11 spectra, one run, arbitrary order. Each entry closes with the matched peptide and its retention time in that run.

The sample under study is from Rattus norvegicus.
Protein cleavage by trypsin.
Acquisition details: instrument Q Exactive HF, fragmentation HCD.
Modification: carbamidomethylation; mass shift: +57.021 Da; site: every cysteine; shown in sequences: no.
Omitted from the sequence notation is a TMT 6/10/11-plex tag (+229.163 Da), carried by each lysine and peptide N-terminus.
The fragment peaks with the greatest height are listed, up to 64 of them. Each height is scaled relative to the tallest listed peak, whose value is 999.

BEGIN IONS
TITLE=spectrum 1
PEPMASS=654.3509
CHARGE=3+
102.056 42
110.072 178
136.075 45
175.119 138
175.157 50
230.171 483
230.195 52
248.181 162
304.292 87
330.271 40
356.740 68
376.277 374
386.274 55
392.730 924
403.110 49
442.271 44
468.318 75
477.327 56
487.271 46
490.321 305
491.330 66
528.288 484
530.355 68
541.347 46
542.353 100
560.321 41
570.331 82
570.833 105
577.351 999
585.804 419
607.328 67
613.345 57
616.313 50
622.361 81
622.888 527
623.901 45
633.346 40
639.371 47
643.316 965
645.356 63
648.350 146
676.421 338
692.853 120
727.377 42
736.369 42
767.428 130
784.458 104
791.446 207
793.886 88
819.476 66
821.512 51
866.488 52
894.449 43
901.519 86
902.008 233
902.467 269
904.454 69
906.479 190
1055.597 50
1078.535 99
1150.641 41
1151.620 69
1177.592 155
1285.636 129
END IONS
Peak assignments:
ion	m/z
y(1)	376.28
y(2)	490.32
y(3)	577.35
y(4)	676.42
y(5)	791.45
y(6)	906.48
y(8)	1078.54
y(9)	1177.59
b(1)	386.27
b(5)	784.46
b(5) 2+	392.73
b(6) 2+	442.27
b(8) 2+	528.29
b(9) 2+	585.80
b(10)	1285.64
b(10) 2+	643.32
b(11) 2+	692.85
b(12) 2+	736.37
y(3)-NH3	560.32
b(2)-NH3	468.32
b(5)-NH3	767.43
b(6)-NH3	866.49
precursor-H2O 3+	648.35
internal-GDDD	403.11
whole tag	230.17
First choice: RVPSDVGDDDVSNK (0.99)
Elution time: 21.2 minutes

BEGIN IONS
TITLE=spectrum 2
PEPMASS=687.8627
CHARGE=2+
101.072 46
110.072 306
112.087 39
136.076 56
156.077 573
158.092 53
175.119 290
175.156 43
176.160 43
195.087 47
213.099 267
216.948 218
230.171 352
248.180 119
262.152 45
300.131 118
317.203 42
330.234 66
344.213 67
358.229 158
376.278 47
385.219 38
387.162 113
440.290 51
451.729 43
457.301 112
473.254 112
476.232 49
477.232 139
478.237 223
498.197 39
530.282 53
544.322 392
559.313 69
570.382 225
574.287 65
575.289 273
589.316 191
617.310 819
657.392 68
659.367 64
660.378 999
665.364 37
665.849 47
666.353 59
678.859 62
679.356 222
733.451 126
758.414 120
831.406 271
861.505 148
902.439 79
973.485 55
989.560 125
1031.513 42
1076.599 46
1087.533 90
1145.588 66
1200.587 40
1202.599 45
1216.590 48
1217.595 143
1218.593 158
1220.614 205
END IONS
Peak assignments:
ion	m/z
y(1)	175.12
y(5)	544.32
y(7)	758.41
y(10)	1031.51
b(1)	344.21
b(4)	617.31
b(6)	831.41
b(7)	902.44
b(8)	973.49
b(9)	1087.53
y(1)-NH3	158.09
y(3)-NH3	385.22
a(4)	589.32
precursor-H2O 2+	678.86
precursor-NH3 2+	679.36
imm. R-NH3	112.09
whole tag	230.17
First choice: NGTDVDAANLR (0.99)
Elution time: 20.3 minutes

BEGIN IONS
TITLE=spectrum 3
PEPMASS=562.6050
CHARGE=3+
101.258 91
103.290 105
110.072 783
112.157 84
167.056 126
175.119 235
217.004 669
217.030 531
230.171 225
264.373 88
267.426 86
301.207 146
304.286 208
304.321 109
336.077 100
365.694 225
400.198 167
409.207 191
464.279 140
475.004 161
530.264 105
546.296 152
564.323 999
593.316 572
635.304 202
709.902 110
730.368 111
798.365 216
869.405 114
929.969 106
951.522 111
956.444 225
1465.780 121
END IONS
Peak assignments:
ion	m/z
y(1)	175.12
y(5)	635.30
y(6)	798.37
y(7)	869.41
y(8)	956.44
b(1)	301.21
b(2)	464.28
b(3)	593.32
b(4)	730.37
b(4) 2+	365.69
b(5) 2+	409.21
b(5)-H2O 2+	400.20
imm. H	110.07
whole tag	230.17
First choice: AYEHSAYGHHER (0.99)
Elution time: 6.5 minutes

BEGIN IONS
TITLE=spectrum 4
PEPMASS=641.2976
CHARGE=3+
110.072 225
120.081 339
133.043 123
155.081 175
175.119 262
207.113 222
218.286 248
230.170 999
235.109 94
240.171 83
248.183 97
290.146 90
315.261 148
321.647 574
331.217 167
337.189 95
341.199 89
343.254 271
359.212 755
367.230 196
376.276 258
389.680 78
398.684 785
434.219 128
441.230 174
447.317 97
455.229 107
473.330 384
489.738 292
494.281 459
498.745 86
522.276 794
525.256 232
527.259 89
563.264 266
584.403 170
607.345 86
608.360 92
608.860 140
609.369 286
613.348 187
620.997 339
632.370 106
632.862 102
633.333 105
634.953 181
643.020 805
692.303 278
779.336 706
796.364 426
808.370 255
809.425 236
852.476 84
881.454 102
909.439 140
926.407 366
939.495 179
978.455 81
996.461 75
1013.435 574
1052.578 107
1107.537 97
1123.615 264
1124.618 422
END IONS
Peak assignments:
ion	m/z
y(1)	175.12
y(3)	434.22
y(4)	563.26
y(5)	692.30
y(6)	779.34
y(7)	926.41
y(8)	1013.44
b(1)	367.23
b(2)	527.26
b(3) 2+	321.65
b(5)	796.36
b(5) 2+	398.68
b(6)	909.44
b(6) 2+	455.23
b(7)	996.46
b(7) 2+	498.75
b(5)-H2O 2+	389.68
b(7)-H2O	978.46
b(7)-H2O 2+	489.74
a(6)	881.45
imm. H	110.07
imm. F	120.08
imm. C(cam)	133.04
whole tag	230.17
First choice: HCDPGLSFSEEVCR (0.99)
Elution time: 28.9 minutes

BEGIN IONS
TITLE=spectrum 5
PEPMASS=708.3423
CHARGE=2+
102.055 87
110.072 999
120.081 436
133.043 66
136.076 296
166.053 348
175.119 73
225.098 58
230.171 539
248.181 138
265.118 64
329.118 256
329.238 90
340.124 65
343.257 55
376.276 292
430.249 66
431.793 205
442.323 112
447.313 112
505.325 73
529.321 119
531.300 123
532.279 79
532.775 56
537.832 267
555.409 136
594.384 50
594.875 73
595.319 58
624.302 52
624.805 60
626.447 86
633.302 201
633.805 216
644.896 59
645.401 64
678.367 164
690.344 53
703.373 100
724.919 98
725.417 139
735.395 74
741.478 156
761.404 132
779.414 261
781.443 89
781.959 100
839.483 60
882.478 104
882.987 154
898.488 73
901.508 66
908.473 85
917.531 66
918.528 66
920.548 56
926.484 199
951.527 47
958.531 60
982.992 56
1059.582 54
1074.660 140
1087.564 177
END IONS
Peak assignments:
ion	m/z
y(1)	166.05
y(2)	329.12
b(1)	329.24
b(2)	442.32
b(3)	555.41
b(4)	626.45
b(5)	741.48
b(6)	901.51
b(7)	958.53
b(8)	1087.56
y(2)-CH4SO	265.12
imm. E	102.06
imm. C(cam)	133.04
imm. Y	136.08
whole tag	230.17
First choice: VIIADCGEYM(ox) (0.99)
Elution time: 41.2 minutes

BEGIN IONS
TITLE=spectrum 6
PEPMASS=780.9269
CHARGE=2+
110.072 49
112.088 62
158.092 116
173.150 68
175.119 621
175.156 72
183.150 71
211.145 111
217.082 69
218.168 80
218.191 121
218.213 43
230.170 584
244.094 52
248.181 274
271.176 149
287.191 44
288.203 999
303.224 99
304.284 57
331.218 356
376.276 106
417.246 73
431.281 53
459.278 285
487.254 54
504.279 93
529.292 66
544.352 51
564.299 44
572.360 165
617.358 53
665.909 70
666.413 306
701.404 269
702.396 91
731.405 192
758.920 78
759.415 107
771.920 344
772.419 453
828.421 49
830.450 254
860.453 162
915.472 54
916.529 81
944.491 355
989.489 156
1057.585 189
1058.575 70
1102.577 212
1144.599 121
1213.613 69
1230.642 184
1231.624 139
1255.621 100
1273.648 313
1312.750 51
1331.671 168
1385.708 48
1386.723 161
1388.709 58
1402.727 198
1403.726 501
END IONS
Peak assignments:
ion	m/z
y(1)	175.12
y(2)	288.20
y(3)	417.25
y(4)	504.28
y(5)	617.36
y(6)	731.41
y(7)	860.45
y(8)	989.49
y(9)	1102.58
y(10)	1230.64
b(1)	331.22
b(2)	459.28
b(3)	572.36
b(4)	701.40
b(5)	830.45
b(6)	944.49
b(7)	1057.59
b(8)	1144.60
b(9)	1273.65
b(10)	1386.72
y(1)-NH3	158.09
y(2)-NH3	271.18
y(4)-NH3	487.25
y(10)-NH3	1213.61
a(1)	303.22
a(2)	431.28
precursor-H2O 2+	771.92
precursor-NH3 2+	772.42
internal-SE	217.08
internal-EN	244.09
imm. R-NH3	112.09
whole tag	230.17
First choice: TQLEENISELR (0.99)
Elution time: 37.2 minutes

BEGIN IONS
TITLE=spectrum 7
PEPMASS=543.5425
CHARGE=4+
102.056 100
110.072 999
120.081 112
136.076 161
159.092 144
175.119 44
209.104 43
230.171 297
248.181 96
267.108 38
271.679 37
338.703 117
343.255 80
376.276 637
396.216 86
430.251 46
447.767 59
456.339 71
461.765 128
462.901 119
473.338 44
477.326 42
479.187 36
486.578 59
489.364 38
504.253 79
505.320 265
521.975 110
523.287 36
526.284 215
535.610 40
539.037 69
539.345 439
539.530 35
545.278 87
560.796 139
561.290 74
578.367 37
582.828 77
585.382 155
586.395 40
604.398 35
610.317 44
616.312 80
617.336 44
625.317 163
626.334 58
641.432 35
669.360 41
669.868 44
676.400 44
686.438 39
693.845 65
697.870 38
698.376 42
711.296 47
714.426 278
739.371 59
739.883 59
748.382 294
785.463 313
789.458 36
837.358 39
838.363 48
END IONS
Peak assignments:
ion	m/z
y(1)	376.28
y(2)	539.35
y(3)	676.40
y(3) 2+	338.70
y(4) 2+	396.22
y(6) 2+	504.25
y(7) 2+	560.80
y(8) 2+	625.32
y(9) 2+	693.85
y(9) 3+	462.90
y(10) 3+	486.58
b(1)	343.26
b(2)	456.34
b(3)	585.38
b(4)	714.43
b(5)	785.46
b(6) 2+	461.77
b(7) 2+	526.28
b(8) 2+	582.83
b(11) 2+	748.38
y(8)-H2O 2+	616.31
b(9)-H2O 2+	617.34
b(11)-H2O 2+	739.37
precursor-H2O 4+	539.04
internal-AH	209.10
internal-HE	267.11
imm. E	102.06
imm. H	110.07
imm. Y	136.08
whole tag	230.17
First choice: ILEEAHELSEDHYK (0.99)
Elution time: 39.4 minutes

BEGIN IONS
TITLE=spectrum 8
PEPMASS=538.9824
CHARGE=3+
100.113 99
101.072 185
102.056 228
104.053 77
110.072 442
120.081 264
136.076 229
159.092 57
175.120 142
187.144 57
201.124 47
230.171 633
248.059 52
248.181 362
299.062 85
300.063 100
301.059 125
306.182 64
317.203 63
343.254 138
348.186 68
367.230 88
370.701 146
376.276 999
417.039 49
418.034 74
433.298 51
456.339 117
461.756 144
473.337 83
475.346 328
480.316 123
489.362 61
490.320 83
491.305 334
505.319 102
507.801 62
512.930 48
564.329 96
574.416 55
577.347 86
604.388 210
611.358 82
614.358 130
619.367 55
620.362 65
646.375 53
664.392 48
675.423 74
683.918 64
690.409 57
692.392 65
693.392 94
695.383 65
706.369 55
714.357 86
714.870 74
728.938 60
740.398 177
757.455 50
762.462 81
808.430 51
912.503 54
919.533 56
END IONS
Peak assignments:
ion	m/z
y(1)	376.28
y(2)	491.31
y(3)	604.39
y(4)	675.42
y(5)	762.46
b(1)	367.23
b(2)	480.32
b(3)	611.36
b(3) 2+	306.18
b(4)	740.40
b(4) 2+	370.70
b(6)-H2O 2+	461.76
imm. E	102.06
imm. M	104.05
imm. H	110.07
whole tag	230.17
First choice: HLMELSALDK (0.99)
Elution time: 41.2 minutes

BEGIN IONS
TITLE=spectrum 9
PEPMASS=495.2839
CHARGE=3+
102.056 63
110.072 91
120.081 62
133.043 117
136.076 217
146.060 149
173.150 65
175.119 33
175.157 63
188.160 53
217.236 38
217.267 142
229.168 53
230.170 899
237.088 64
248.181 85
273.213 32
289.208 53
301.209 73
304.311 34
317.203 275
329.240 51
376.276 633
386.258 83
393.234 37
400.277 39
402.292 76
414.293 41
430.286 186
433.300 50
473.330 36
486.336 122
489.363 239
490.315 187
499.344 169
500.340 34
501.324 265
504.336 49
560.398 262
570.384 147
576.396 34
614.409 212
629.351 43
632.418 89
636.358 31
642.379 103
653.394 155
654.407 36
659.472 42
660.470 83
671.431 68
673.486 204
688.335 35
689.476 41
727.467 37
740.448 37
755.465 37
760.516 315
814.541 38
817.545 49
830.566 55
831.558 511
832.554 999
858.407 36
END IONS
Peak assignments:
ion	m/z
y(1)	376.28
y(2)	490.32
y(3)	653.39
b(2)	386.26
b(3)	499.34
b(4)	570.38
b(5)	671.43
y(3)-NH3	636.36
imm. C(cam)	133.04
imm. Y	136.08
whole tag	230.17
First choice: GVLATCYNK (0.98)
Elution time: 30.8 minutes

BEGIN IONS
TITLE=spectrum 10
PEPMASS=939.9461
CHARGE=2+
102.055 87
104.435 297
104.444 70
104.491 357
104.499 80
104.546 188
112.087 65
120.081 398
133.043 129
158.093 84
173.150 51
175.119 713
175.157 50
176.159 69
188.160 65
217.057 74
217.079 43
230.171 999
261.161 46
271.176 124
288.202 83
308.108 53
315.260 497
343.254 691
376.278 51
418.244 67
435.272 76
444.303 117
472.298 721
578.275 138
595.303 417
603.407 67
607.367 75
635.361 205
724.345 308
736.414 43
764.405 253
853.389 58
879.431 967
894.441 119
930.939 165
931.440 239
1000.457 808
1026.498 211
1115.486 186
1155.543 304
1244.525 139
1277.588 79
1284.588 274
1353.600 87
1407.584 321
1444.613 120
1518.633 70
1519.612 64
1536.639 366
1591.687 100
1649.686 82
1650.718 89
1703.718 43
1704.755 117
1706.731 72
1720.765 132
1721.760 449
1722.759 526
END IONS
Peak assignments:
ion	m/z
y(1)	175.12
y(2)	288.20
y(3)	435.27
y(4)	595.30
y(5)	724.35
y(6)	853.39
y(7)	1000.46
y(8)	1115.49
y(9)	1244.53
y(10)	1407.58
y(11)	1536.64
b(1)	343.25
b(2)	472.30
b(3)	635.36
b(4)	764.41
b(5)	879.43
b(6)	1026.50
b(7)	1155.54
b(8)	1284.59
b(9)	1444.61
b(10)	1591.69
b(11)	1704.76
y(1)-NH3	158.09
y(2)-NH3	271.18
y(3)-NH3	418.24
y(4)-NH3	578.28
y(11)-H2O	1518.63
y(11)-NH3	1519.61
a(1)	315.26
a(2)	444.30
a(3)	607.37
a(4)	736.41
precursor-H2O 2+	930.94
internal-FL	261.16
internal-CF	308.11
imm. E	102.06
imm. R-NH3	112.09
imm. F	120.08
imm. C(cam)	133.04
whole tag	230.17
precursor-H2O 2+ 13C	931.44
First choice: IEYEDFEECFLR (0.99)
Elution time: 48.9 minutes

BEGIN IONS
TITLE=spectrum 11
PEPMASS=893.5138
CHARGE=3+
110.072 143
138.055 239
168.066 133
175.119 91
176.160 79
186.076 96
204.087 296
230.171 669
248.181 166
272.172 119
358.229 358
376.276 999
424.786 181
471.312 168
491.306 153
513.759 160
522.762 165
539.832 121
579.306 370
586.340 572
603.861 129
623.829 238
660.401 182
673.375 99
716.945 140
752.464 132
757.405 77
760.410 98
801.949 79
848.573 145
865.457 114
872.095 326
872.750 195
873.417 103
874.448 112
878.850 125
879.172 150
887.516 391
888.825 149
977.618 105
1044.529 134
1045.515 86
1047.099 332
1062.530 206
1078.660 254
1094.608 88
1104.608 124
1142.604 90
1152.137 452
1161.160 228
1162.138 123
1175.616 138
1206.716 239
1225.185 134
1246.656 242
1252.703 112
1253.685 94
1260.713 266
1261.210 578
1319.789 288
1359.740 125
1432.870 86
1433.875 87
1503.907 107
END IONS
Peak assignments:
ion	m/z
y(1)	376.28
y(2)	491.31
y(3)	848.57
y(3) 2+	424.79
y(4)	977.62
y(5)	1078.66
y(5) 2+	539.83
y(6)	1206.72
y(6) 2+	603.86
y(7)	1319.79
y(7) 2+	660.40
y(8)	1432.87
y(8) 2+	716.95
y(9)	1503.91
y(9) 2+	752.46
y(15) 2+	1047.10
y(16) 2+	1104.61
y(17) 2+	1161.16
b(1)	358.23
b(2)	471.31
b(3)	586.34
b(4)	673.38
b(5)	760.41
b(6)	874.45
b(8)	1062.53
b(9)	1175.62
b(10)	1246.66
b(11)	1359.74
b(16) 2+	1094.61
b(17) 2+	1152.14
b(8)-H2O	1044.53
b(8)-NH3	1045.52
precursor-H2O 3+	887.52
whole tag	230.17
y(8) 13C	1433.88
First choice: QLDSSNSTIAILQTEKDK (0.99)
Elution time: 43.1 minutes